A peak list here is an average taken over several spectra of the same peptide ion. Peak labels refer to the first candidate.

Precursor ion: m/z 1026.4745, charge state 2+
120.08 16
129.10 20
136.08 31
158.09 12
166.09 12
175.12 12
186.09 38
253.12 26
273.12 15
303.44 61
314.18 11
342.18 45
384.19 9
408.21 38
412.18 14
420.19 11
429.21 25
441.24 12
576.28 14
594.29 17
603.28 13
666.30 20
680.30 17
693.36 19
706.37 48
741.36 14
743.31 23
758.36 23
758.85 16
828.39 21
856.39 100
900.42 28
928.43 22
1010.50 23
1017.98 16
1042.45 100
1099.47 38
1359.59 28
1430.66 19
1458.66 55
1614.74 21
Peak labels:
  166.09 y1
  253.12 y2
  594.29 y6
  693.36 y7
  1010.50 y10
  743.31 b7
  856.39 b8
  1042.45 b10
  1099.47 b11
  1359.59 b13
  680.30 b13++
  1458.66 b14
  1614.74 b16
  900.42 b18++
  420.19 y4-H2O
  576.28 y6-H2O
  828.39 a8
  1430.66 a14
  158.09 internal NA-CO
  186.09 internal NA
  273.12 internal NAS
  342.18 internal GVNA
  120.08 F immonium
  136.08 Y immonium
Ranked matches:
- N[+0.9840]GNRDNAIADGPYVGVNASF (confidence 75%)
- NGN[+0.9840]RDNAIADGPYVGVNASF (confidence 10%)
- NGNRDN[+0.9840]AIADGPYVGVNASF (confidence 10%)
The doubt is over which residue is modified.

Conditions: Source organism: Escherichia coli. The technique used to fragment the peptides was HCD.